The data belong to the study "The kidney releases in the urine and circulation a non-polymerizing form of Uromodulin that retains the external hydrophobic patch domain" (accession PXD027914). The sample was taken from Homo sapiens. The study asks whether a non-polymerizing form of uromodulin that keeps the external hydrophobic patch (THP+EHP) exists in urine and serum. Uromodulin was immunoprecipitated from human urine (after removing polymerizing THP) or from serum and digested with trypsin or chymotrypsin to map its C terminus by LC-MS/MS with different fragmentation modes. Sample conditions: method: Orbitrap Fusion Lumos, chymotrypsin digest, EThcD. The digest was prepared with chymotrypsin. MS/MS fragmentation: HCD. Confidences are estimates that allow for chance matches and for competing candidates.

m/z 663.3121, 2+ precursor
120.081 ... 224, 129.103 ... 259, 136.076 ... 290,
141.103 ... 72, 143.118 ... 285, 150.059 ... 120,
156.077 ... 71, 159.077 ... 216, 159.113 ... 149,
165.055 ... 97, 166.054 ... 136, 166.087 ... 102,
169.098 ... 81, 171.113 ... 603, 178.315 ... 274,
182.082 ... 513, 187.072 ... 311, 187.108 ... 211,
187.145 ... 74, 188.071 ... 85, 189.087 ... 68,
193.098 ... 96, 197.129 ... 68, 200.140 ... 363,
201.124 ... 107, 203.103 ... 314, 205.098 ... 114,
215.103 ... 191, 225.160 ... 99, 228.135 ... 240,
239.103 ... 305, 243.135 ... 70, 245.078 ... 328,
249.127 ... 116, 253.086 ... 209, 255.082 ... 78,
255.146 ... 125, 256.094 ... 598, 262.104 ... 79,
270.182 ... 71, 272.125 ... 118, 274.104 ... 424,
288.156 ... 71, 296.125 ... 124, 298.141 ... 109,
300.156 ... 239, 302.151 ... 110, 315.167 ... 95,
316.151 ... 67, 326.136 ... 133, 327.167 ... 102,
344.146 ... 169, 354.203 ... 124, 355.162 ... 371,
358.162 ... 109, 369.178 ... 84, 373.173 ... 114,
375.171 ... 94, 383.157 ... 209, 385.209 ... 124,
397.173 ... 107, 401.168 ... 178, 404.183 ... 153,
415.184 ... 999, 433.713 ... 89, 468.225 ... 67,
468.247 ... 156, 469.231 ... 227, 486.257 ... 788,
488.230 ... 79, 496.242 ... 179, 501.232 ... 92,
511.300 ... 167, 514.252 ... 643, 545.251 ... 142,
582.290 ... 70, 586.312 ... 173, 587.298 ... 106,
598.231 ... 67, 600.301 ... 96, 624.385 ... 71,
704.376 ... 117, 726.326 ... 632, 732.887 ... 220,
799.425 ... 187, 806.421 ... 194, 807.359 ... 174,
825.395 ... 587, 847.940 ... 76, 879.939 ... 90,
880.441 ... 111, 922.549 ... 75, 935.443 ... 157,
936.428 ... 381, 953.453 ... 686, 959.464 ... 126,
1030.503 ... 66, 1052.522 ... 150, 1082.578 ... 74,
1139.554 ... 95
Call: DASVQVKAC[Carbamidomethyl]AGGY
Confidence: near certain, 99%
Mods: carbamidomethylation on C9
Formula: C55H88N16O20S
Monoisotopic mass: 1324.6082 Da
Error: +1.1 ppm
Intensity explained: 34%
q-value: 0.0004
Source protein: Uromodulin (UMOD, P07911)
Position in protein: 259-271
Interpreted peaks:
182.082: y1
239.103: y2
296.125: y3
598.231: y6
726.326: y7
825.395: y8
953.453: y9
1052.522: y10
1139.554: y11
187.072: b2
274.104: b3
373.173: b4
501.232: b5
600.301: b6
799.425: b8
959.464: b9
1030.503: b10
936.428: y9-NH3
256.094: b3-H2O
355.162: b4-H2O
582.290: b6-H2O
159.077: a2
315.167: internal-SVQ
136.076: Imm-Y